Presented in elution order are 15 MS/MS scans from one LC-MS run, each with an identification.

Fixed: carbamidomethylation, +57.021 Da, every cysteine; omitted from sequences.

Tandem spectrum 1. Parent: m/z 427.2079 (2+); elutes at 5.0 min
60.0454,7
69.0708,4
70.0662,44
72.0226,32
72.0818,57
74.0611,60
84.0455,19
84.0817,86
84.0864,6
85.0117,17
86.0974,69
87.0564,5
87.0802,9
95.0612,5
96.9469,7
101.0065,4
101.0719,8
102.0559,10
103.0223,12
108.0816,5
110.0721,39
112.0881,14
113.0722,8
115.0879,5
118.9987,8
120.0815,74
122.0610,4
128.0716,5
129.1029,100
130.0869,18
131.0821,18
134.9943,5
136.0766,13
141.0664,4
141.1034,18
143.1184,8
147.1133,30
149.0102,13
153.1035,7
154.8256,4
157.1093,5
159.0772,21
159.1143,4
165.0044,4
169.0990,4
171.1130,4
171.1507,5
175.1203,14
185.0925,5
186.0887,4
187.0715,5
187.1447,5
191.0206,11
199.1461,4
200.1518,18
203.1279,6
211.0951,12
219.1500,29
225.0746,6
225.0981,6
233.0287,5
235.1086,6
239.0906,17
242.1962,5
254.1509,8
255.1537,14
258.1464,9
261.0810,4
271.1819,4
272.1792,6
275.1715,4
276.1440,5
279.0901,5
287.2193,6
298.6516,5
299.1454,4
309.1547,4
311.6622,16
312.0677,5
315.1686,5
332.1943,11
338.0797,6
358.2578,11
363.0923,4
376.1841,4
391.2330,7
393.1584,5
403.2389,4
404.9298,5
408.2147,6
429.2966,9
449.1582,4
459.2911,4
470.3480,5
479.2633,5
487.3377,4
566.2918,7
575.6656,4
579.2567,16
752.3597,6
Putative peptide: TGESFGQK
ID confidence: 99%
Backbone bonds with an ion: 7 of 7 | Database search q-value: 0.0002
Peak assignments:
60.0454: imm S
74.0611: a1
84.0455: imm E-H2O
84.0817: imm K-NH3
101.0719: imm Q
102.0559: imm E
120.0815: imm F
129.1029: y1-H2O
130.0869: y1-NH3
131.0821: a2
141.0664: b2-H2O
147.1133: y1
159.0772: b2
258.1464: y2-NH3
275.1715: y2
315.1686: y3-NH3
332.1943: y3
479.2633: y4
566.2918: y5
752.3597: y7

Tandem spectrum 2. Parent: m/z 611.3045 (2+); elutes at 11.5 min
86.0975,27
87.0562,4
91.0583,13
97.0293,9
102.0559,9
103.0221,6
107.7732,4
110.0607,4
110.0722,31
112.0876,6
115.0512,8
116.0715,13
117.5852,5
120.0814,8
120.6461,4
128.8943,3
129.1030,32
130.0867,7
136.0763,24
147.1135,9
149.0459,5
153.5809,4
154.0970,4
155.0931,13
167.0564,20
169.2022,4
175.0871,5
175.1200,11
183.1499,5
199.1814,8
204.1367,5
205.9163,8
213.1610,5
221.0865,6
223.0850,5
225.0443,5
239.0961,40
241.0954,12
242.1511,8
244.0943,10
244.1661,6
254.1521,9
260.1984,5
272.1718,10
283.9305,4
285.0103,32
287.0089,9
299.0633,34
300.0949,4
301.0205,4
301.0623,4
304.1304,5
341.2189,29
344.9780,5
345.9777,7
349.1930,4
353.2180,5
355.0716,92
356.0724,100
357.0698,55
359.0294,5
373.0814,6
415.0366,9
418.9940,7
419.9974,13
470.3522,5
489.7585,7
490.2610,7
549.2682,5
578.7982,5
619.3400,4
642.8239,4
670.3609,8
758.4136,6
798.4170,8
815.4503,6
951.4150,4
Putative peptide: GGEYGATTGRPR
ID confidence: 90%
Backbone bonds with an ion: 6 of 11 | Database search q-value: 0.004
Peak assignments:
87.0562: a2
102.0559: imm E
112.0876: imm R-NH3
115.0512: b2
136.0763: imm Y
175.1200: y1
244.0943: b3
272.1718: y2
489.7585: y9²⁺
490.2610: y9²⁺+i
670.3609: y6-NH3
758.4136: y7
798.4170: y8-NH3
815.4503: y8

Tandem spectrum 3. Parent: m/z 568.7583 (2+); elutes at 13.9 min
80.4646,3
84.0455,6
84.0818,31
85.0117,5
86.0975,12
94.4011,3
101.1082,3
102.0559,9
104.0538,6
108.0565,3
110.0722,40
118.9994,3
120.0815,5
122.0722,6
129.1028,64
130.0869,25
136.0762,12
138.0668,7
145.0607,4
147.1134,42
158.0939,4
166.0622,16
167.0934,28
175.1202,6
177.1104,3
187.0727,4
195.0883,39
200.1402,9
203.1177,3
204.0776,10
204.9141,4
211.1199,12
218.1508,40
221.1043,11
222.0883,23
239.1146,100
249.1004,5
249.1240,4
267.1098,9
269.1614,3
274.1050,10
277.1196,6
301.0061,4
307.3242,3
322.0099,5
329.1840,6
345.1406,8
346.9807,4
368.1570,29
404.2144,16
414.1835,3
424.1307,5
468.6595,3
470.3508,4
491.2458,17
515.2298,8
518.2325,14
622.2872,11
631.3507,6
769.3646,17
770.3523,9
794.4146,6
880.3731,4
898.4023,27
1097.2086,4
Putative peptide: THEFMSGEAK
ID confidence: 99%
Backbone bonds with an ion: 8 of 9 | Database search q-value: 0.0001
Peak assignments:
84.0455: imm E-H2O
84.0818: imm K-NH3
101.1082: imm K
102.0559: imm E
104.0538: imm M
110.0722: imm H
120.0815: imm F
129.1028: y1-H2O
130.0869: y1-NH3
145.0607: int SG
147.1134: y1
187.0727: int GE
200.1402: y2-H2O
211.1199: a2
218.1508: y2
221.1043: b2-H2O
239.1146: b2
249.1004: int HE-H2O
249.1240: int EF-CO
267.1098: int HE
274.1050: int SGE
277.1196: int EF
329.1840: y3-H2O
345.1406: int SGEA
368.1570: b3
404.2144: y4
491.2458: y5
515.2298: b4
518.2325: y9²⁺
622.2872: y6
769.3646: y7
898.4023: y8

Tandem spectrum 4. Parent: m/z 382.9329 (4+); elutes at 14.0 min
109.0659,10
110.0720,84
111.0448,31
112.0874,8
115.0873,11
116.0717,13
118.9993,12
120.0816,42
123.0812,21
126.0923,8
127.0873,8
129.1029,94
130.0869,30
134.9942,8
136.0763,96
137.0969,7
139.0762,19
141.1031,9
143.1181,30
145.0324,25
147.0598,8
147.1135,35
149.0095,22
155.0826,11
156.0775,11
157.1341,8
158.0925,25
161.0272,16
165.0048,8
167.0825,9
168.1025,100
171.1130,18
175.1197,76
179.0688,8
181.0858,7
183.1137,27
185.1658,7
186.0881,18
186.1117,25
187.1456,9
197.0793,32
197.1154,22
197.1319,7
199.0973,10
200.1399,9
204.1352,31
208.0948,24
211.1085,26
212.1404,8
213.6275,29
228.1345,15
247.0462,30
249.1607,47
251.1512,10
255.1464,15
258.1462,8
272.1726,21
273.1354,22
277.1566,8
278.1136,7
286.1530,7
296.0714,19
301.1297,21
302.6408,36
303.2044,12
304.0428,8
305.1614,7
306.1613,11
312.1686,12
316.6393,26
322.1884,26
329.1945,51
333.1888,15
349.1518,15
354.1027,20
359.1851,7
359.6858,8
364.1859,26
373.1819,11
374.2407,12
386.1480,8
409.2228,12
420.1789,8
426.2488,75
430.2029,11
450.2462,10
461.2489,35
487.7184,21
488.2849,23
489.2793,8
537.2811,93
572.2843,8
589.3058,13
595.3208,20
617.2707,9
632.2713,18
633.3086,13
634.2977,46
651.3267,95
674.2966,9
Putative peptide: HYHGHINDEPGPR
ID confidence: 99%
Backbone bonds with an ion: 9 of 12 | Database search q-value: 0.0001
Peak assignments:
110.0720: imm H
112.0874: imm R-NH3
136.0763: imm Y
158.0925: y1-NH3
175.1197: y1
213.6275: y4²⁺
255.1464: y2-NH3
272.1726: y2
273.1354: a2
301.1297: b2
312.1686: y3-NH3
316.6393: b5²⁺
329.1945: y3
373.1819: b6²⁺
409.2228: y4-NH3
420.1789: b3-H2O
426.2488: y4
430.2029: b7²⁺
487.7184: b8²⁺
537.2811: y5-H2O
632.2713: b5

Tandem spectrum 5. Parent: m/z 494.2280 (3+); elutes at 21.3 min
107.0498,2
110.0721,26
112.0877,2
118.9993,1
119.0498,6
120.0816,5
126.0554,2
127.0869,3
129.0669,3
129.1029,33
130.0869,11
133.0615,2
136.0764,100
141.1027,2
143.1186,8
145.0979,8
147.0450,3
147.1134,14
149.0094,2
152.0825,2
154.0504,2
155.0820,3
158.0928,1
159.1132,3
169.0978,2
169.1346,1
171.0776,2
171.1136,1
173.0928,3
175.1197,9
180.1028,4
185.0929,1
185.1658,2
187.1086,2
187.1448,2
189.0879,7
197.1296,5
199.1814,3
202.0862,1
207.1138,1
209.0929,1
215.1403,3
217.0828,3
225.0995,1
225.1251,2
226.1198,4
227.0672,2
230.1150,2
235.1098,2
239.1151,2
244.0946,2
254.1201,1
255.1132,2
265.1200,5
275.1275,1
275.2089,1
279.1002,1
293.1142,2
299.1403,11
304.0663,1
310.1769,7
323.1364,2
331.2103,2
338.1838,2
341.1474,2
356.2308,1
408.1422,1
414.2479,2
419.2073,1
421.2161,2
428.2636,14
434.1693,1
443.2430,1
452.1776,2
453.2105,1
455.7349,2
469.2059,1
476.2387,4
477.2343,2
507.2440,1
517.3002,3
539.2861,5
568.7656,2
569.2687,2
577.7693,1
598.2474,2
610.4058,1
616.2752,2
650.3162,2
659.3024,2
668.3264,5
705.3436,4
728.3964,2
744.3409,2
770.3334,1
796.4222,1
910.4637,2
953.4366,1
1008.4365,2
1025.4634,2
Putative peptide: YYEDNKETQYK
ID confidence: 99%
Backbone bonds with an ion: 8 of 10 | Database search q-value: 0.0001
Peak assignments:
129.1029: y1-H2O
130.0869: y1-NH3
136.0764: imm Y
147.1134: y1
299.1403: a2
310.1769: y2
408.1422: int YED
455.7349: y7²⁺
539.2861: y4
568.7656: y9-H2O²⁺
569.2687: y9-H2O²⁺+i
577.7693: y9²⁺
650.3162: y5-H2O
659.3024: y10²⁺
668.3264: y5
796.4222: y6
910.4637: y7

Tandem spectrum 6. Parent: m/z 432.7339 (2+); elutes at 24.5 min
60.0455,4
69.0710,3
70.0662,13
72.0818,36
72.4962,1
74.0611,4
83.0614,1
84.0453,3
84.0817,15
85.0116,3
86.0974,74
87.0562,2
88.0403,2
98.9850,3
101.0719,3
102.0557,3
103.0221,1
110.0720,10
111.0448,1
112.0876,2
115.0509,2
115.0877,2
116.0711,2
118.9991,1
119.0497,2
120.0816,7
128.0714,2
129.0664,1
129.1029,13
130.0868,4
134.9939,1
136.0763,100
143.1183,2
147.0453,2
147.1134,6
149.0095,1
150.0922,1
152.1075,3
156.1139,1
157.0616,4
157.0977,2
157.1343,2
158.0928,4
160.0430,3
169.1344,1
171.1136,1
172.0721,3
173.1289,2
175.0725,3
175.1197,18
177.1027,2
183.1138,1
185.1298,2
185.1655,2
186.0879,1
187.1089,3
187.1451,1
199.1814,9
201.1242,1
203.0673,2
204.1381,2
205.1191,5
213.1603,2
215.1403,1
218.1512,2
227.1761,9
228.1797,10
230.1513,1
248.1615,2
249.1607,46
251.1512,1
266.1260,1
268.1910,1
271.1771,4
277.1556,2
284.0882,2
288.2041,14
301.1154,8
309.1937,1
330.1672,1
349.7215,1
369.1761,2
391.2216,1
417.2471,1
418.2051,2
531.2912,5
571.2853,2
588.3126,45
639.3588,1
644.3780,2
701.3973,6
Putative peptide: YIGNEIR
ID confidence: 99%
Backbone bonds with an ion: 6 of 6 | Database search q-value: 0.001
Peak assignments:
84.0453: imm E-H2O
86.0974: imm L/I
87.0562: imm N
102.0557: imm E
112.0876: imm R-NH3
136.0763: imm Y
143.1183: int IG-CO
158.0928: y1-NH3
171.1136: int IG
172.0721: int GN
175.1197: y1
249.1607: a2
271.1771: y2-NH3
277.1556: b2
288.2041: y2
301.1154: int GNE
417.2471: y3
531.2912: y4
571.2853: y5-NH3
588.3126: y5
701.3973: y6

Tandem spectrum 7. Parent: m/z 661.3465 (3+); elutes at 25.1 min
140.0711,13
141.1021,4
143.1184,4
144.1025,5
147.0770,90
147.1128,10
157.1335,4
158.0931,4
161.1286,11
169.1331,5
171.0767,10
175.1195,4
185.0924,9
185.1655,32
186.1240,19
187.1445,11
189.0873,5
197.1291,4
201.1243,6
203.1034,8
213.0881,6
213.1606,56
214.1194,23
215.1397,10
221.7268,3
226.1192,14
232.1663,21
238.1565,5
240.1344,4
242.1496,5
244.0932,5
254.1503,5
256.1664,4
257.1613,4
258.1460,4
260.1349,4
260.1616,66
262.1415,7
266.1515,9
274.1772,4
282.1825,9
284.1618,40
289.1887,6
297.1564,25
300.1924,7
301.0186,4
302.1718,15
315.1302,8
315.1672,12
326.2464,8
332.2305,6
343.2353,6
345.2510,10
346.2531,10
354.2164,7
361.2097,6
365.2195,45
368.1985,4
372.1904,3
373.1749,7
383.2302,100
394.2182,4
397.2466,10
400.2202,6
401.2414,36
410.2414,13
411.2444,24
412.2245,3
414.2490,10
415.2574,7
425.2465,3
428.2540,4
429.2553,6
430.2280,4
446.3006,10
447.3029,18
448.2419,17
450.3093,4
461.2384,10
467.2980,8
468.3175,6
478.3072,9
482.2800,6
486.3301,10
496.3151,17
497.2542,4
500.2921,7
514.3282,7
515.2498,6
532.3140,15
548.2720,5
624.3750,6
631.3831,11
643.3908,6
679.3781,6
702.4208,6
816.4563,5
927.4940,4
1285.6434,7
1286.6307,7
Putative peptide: ETPQKLPEDQNAVAEGKK
ID confidence: 90%
Backbone bonds with an ion: 7 of 17 | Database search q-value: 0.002
Peak assignments:
147.1128: y1
203.1034: a2
213.0881: b2-H2O
258.1460: y5-NH3²⁺
332.2305: y3
400.2202: y8-NH3²⁺
532.3140: y5
631.3831: y6
679.3781: b6-H2O
702.4208: y7
816.4563: y8
927.4940: y9-NH3
1285.6434: y12

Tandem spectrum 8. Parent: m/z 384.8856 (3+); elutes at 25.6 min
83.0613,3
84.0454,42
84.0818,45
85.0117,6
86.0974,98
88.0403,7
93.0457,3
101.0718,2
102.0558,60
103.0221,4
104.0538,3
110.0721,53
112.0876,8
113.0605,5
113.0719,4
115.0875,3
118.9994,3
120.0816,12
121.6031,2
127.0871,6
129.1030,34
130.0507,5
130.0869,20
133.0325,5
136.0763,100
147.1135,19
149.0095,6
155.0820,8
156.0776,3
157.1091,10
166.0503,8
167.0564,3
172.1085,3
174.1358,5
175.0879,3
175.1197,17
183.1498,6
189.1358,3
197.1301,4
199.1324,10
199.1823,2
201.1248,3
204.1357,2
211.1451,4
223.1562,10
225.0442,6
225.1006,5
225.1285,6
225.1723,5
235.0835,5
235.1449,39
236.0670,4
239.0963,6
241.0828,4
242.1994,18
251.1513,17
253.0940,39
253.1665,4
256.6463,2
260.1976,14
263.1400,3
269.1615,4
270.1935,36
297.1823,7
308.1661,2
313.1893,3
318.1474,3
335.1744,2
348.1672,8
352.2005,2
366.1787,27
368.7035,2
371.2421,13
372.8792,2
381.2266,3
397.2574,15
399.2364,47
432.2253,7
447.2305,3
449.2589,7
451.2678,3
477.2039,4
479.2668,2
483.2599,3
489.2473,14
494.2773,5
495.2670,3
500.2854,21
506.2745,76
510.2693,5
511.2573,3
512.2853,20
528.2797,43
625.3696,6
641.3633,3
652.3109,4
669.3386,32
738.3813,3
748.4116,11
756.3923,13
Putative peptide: RIEELDHLK
ID confidence: 99%
Backbone bonds with an ion: 7 of 8 | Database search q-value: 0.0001
Peak assignments:
84.0454: imm E-H2O
84.0818: imm K-NH3
86.0974: imm L/I
88.0403: imm D
102.0558: imm E
110.0721: imm H
112.0876: imm R-NH3
127.0871: b2-NH3²⁺
129.1030: y1-H2O
130.0869: y1-NH3
147.1135: y1
199.1324: y3²⁺
242.1994: a2
253.1665: b2-NH3
256.6463: y4²⁺
260.1976: y2
270.1935: b2
313.1893: y5²⁺
366.1787: int LDH
368.7035: y6-H2O²⁺
371.2421: a3
381.2266: b3-H2O
397.2574: y3
399.2364: b3
447.2305: b7²⁺
479.2668: int LDHL
494.2773: y4-H2O
500.2854: a4
510.2693: b4-H2O
511.2573: b4-NH3
512.2853: y4
528.2797: b4
625.3696: y5
641.3633: b5
738.3813: b6-H2O
756.3923: b6

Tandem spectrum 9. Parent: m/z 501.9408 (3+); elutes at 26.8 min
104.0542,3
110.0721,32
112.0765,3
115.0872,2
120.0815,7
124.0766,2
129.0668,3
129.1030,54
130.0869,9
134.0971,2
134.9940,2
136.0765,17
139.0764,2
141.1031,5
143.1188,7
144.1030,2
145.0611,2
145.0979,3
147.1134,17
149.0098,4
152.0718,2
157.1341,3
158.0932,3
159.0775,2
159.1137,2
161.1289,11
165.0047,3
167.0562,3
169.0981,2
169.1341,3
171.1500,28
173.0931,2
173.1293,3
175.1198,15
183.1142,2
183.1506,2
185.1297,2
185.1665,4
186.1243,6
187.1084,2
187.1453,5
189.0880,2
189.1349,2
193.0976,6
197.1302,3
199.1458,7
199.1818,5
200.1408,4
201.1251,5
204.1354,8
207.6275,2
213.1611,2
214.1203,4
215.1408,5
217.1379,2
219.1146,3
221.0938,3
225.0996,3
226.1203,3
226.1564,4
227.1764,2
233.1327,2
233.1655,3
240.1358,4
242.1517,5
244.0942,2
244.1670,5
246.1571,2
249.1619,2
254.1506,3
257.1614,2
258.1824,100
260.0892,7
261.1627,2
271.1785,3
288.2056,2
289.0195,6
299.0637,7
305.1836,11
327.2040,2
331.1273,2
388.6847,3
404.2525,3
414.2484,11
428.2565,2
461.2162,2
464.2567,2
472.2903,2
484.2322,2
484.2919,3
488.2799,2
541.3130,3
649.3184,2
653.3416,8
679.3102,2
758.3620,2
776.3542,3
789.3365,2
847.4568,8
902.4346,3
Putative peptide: VVSGDAKGDTGIVTGK
ID confidence: 90%
Backbone bonds with an ion: 7 of 15 | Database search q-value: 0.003
Peak assignments:
129.1030: y1-H2O
130.0869: y1-NH3
147.1134: y1
171.1500: a2
186.1243: y2-H2O
187.1084: y2-NH3
199.1458: b2
204.1354: y2
244.0942: int GDA
257.1614: int AKG
258.1824: a3
260.0892: int SGD
305.1836: y3
331.1273: int SGDA
404.2525: y4
488.2799: y10²⁺
653.3416: y14²⁺
847.4568: y9

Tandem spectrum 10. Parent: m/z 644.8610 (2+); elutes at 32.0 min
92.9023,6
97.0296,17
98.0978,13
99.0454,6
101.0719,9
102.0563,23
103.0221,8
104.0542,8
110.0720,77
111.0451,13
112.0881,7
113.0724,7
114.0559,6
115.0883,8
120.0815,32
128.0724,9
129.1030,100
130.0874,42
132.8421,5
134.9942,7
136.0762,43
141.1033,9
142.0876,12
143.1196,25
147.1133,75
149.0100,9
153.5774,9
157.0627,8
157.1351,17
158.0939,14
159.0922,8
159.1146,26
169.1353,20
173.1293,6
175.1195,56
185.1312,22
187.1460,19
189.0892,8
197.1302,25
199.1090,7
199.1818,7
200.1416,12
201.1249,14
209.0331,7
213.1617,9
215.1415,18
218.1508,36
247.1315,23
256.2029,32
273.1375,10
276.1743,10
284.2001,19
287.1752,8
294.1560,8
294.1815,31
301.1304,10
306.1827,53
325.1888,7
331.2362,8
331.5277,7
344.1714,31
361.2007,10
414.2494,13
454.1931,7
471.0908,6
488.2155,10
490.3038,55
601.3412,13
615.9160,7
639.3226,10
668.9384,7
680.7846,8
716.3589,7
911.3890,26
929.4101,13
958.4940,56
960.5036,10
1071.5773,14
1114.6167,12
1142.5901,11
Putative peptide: ITDRETLEIAK
ID confidence: 98%
Backbone bonds with an ion: 5 of 10 | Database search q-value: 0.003
Peak assignments:
102.0563: imm E
112.0881: imm R-NH3
129.1030: y1-H2O
130.0874: y1-NH3
147.1133: y1
187.1460: a2
197.1302: b2-H2O
200.1416: y2-H2O
201.1249: y2-NH3
215.1415: b2
218.1508: y2
331.2362: y3
716.3589: b6
958.4940: b8
1071.5773: b9
1114.6167: a10
1142.5901: b10

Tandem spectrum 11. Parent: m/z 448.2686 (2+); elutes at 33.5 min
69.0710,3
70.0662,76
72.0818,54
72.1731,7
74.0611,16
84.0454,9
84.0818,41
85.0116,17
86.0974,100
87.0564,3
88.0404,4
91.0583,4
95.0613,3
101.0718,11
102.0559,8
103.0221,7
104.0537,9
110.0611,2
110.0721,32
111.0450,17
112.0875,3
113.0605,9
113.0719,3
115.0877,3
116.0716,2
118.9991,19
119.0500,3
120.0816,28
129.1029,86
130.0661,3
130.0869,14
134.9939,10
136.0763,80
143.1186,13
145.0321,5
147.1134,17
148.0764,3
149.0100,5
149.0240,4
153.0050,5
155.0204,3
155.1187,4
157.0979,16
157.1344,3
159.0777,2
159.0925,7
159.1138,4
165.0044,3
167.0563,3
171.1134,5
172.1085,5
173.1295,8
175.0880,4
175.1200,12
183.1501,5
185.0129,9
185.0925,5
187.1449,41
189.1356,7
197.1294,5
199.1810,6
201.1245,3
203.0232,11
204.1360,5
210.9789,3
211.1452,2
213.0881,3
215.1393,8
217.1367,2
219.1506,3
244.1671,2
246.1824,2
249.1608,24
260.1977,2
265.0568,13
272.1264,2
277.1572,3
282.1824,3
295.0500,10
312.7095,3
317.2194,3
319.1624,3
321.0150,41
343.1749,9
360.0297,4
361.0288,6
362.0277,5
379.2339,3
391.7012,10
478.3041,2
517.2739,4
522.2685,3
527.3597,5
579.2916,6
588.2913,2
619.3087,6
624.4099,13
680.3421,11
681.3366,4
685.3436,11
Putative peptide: GVDPPLAVK
ID confidence: 95%
Backbone bonds with an ion: 6 of 8 | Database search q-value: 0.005
Peak assignments:
70.0662: imm P
72.0818: imm V
84.0818: imm K-NH3
86.0974: imm L/I
88.0404: imm D
129.1029: a2
130.0869: y1-NH3
147.1134: y1
157.0979: b2
246.1824: y2
272.1264: b3
282.1824: int PLA
312.7095: y6²⁺
317.2194: y3
379.2339: int PPLA
478.3041: int PPLAV
527.3597: y5
624.4099: y6

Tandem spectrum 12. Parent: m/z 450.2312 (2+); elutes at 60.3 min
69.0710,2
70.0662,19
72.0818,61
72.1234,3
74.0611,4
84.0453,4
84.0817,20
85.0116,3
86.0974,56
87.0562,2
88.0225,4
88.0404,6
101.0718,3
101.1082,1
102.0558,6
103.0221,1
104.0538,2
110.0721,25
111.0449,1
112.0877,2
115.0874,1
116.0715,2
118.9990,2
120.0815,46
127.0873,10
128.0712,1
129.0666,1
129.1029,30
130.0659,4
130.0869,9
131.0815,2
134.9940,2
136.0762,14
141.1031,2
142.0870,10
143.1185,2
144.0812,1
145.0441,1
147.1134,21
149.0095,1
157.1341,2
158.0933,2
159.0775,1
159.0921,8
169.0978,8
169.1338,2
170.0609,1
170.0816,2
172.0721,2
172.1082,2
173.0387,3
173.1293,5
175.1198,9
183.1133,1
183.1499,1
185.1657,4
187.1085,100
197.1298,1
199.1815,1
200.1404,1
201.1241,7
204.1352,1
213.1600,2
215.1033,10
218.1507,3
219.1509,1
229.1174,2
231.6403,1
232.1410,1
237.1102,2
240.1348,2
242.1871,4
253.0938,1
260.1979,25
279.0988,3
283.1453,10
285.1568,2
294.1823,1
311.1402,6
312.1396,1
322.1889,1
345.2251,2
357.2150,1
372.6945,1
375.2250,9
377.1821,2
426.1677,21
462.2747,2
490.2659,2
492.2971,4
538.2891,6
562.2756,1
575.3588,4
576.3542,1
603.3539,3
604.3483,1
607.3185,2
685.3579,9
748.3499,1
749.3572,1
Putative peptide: DVFYDLK
ID confidence: 98%
Backbone bonds with an ion: 5 of 6 | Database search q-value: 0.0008
Peak assignments:
72.0818: imm V
84.0817: imm K-NH3
86.0974: imm L/I
88.0404: a1
101.1082: imm K
120.0815: imm F
129.1029: y1-H2O
130.0869: y1-NH3
136.0762: imm Y
147.1134: y1
187.1085: a2
201.1241: int DL-CO
215.1033: b2
229.1174: int DL
242.1871: y2-H2O
260.1979: y2
279.0988: int YD
283.1453: int FY-CO
311.1402: int FY
357.2150: y3-H2O
375.2250: y3
426.1677: int FYD
538.2891: y4
685.3579: y5

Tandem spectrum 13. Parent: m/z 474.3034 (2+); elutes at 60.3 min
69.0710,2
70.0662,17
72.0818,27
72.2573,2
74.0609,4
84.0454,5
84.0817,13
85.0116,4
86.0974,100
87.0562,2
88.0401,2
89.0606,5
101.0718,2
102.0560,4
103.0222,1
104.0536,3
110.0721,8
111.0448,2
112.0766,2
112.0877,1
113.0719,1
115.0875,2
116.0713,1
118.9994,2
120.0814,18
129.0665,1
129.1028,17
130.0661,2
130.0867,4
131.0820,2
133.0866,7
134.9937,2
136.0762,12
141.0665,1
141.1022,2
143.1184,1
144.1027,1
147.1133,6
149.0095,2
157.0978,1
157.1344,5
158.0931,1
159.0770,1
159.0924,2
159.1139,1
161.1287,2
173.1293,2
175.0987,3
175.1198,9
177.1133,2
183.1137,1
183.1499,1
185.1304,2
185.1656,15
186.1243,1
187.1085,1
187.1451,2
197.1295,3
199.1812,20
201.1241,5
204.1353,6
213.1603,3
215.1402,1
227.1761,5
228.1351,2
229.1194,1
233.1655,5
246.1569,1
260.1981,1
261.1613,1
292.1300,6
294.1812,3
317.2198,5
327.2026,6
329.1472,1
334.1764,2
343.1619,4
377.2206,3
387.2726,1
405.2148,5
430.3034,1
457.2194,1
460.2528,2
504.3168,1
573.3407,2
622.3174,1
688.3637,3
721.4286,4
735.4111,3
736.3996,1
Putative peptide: LIAGYLIGK
ID confidence: 98%
Backbone bonds with an ion: 5 of 8 | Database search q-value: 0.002
Peak assignments:
84.0817: imm K-NH3
86.0974: imm L/I
129.1028: y1-H2O
130.0867: y1-NH3
136.0762: imm Y
147.1133: y1
186.1243: y2-H2O
187.1085: y2-NH3
199.1812: a2
204.1353: y2
227.1761: b2
292.1300: int AGY
317.2198: y3
334.1764: int GYL
405.2148: int IAGY
430.3034: y4
721.4286: y7

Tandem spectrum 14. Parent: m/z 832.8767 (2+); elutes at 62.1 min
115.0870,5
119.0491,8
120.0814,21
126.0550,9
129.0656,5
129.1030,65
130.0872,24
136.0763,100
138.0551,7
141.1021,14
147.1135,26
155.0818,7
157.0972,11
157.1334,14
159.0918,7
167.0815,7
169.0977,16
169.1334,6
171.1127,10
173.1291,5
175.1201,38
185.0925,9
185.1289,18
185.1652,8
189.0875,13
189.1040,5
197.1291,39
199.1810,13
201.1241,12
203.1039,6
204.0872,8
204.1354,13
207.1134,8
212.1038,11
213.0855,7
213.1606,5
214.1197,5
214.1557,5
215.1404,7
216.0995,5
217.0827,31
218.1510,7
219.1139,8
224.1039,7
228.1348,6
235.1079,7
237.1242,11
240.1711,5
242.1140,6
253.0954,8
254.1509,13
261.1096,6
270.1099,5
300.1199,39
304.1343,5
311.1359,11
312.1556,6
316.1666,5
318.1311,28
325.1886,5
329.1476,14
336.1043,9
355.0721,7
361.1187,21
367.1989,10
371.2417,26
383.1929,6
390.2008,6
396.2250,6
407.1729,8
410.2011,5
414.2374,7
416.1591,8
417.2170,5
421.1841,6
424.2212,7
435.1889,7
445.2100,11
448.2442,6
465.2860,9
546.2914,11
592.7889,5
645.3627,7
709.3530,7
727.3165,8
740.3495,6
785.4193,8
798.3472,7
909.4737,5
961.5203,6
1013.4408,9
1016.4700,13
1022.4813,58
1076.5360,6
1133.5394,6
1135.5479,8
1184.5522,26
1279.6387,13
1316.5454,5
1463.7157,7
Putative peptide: SETYPAFEYEEATK
ID confidence: 98%
Backbone bonds with an ion: 7 of 13 | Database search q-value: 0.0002
Peak assignments:
120.0814: imm F
129.1030: y1-H2O
130.0872: y1-NH3
136.0763: imm Y
147.1135: y1
189.0875: a2
217.0827: b2
300.1199: b3-H2O
316.1666: int PAF
318.1311: b3
445.2100: int PAFE
448.2442: y4
740.3495: y6
1016.4700: y8
1184.5522: y10

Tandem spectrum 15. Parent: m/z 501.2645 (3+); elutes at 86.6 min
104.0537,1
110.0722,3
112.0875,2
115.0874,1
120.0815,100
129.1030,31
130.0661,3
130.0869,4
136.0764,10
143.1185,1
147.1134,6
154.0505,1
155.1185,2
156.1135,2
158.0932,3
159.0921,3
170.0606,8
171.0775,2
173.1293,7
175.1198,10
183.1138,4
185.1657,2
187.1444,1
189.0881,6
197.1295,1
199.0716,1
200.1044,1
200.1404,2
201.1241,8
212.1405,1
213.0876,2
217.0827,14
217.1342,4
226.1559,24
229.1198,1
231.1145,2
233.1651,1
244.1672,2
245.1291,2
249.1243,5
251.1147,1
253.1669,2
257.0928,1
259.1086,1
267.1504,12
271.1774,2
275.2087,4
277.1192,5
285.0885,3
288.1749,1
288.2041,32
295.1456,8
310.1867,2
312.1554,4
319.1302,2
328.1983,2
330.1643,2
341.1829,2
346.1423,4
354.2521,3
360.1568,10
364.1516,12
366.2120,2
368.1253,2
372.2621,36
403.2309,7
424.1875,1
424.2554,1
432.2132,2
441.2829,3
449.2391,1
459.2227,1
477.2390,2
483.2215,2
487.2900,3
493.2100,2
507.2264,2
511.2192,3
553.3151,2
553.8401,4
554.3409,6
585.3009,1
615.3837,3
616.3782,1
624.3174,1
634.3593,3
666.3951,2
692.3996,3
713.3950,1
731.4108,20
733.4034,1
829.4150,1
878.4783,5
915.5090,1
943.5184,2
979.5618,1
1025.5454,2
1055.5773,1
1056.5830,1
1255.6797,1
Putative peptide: ISEFFFPFDPKK
ID confidence: 99%
Backbone bonds with an ion: 10 of 11 | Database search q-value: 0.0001
Peak assignments:
120.0815: imm F
129.1030: y1-H2O
130.0869: y1-NH3
147.1134: y1
173.1293: a2
183.1138: b2-H2O
201.1241: b2
275.2087: y2
312.1554: b3-H2O
330.1643: b3
341.1829: int DPK
346.1423: int SEF-H2O
354.2521: y3-H2O
360.1568: int PFD
364.1516: int SEF
366.2120: y6²⁺
372.2621: y3
424.1875: int EFF
449.2391: a4
459.2227: b4-H2O
477.2390: b4
487.2900: y4
507.2264: int FPFD
511.2192: int SEFF
634.3593: y5
713.3950: y6-H2O
731.4108: y6
878.4783: y7
1025.5454: y8
Likely also present: KAQLLALRPDFEIVDLR (4+), giving y1 175.1198, b2 200.1404, y2 288.2041, b3 328.1983, y3 403.2309, b4 441.2829, y5 615.3837

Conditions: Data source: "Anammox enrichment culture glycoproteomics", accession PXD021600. Species listed for the study: Candidatus Kuenenia stuttgartensis and Candidatus Brocadia sapporoensis. The sample: material: enrichment culture biomass. The proteins had been digested by trypsin. The fragmentation method was HCD, and the measurements were made on Q Exactive.